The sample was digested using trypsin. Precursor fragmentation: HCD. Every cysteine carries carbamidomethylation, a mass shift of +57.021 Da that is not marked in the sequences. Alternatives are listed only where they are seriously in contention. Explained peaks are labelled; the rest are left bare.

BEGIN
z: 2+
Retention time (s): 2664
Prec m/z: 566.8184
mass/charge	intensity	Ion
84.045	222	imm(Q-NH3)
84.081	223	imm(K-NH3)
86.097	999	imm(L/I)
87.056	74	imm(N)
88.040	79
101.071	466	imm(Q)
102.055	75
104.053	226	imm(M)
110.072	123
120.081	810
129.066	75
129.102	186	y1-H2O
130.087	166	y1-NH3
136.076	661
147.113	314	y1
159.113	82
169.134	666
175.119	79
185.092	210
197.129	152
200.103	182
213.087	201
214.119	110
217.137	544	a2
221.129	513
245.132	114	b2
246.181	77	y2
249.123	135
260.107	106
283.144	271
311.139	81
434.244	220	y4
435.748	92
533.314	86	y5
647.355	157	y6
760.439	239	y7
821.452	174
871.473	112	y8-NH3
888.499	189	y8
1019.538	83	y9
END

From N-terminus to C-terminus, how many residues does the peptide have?
It has 10 residues.

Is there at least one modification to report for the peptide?
No, there is none to report.

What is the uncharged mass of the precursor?
1131.622 Da, calculated as (m/z − 1.00728) × 2.

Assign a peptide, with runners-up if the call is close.
IMQINVGMVK
Confidence: 0.99